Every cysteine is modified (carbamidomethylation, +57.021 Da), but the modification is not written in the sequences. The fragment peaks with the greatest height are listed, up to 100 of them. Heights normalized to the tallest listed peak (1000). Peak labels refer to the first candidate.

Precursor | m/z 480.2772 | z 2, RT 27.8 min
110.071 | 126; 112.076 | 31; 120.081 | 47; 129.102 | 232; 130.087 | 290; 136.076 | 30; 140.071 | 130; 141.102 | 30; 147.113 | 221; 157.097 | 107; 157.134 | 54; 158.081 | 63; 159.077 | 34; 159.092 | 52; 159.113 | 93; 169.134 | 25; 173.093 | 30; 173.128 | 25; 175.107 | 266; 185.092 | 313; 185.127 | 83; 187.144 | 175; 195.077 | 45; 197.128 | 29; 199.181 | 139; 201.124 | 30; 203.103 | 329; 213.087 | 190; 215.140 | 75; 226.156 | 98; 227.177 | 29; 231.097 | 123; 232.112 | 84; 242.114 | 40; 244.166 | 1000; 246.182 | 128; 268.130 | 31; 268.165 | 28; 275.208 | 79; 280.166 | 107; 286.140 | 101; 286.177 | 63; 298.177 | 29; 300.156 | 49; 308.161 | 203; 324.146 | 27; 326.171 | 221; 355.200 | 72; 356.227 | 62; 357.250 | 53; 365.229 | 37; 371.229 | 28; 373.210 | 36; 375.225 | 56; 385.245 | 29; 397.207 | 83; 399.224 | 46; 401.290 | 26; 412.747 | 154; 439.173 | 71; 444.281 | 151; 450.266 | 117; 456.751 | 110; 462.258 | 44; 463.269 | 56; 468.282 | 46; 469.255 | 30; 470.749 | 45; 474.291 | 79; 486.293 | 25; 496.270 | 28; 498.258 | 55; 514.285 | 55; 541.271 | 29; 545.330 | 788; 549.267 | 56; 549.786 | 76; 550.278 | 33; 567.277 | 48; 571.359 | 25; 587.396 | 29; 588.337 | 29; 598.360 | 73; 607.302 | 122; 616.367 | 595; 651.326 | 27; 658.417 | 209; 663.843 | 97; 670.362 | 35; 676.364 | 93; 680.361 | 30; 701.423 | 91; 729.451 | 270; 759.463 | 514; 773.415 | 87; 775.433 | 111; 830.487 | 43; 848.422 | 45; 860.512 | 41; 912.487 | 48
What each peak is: {"129.102": "y1-H2O", "130.087": "y1-NH3", "147.113": "y1", "157.134": "internal LA-CO", "173.093": "internal AT", "173.128": "internal SI-CO", "185.127": "internal LA", "187.144": "internal TL-CO", "197.128": "internal TL-H2O", "201.124": "internal SI", "203.103": "a2", "213.087": "b2-H2O", "215.140": "internal TL", "226.156": "y2-H2O", "231.097": "b2", "244.166": "y2", "268.165": "internal TLA-H2O", "280.166": "internal SIP-H2O", "286.177": "internal TLA", "298.177": "internal SIP", "326.171": "b3-H2O", "356.227": "y7-H2O++", "357.250": "y3", "365.229": "y7++", "373.210": "internal LATS", "397.207": "b4-H2O", "399.224": "internal TSIP", "444.281": "y4", "498.258": "b5-H2O", "545.330": "y5", "598.360": "y6-H2O", "616.367": "y6", "729.451": "y7"}
Likeliest peptide: ETLATSIPK, 99%
Formula: C42H74N10O15
Theoretical neutral mass: 958.5335 Da
Mass error: +6.6 ppm
Cleavages seen: 7 of 8
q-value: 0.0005
Protein match: Nascent polypeptide-associated complex subunit alpha, muscle-specific form (Naca, P70670)
Protein positions: 885-893
Measured neutral mass: 958.540 Da
Order taken from the database: E1-T2

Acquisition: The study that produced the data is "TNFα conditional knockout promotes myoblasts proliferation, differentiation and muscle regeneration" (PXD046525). organism=Mus musculus. Conditions of this sample: material: primary myoblasts; genotype: floxed control (Tnf flox); time: 2 days differentiation; extract: nuclear protein fraction. Digestion enzyme: trypsin. Fragmentation: HCD; instrument: Orbitrap Exploris 480.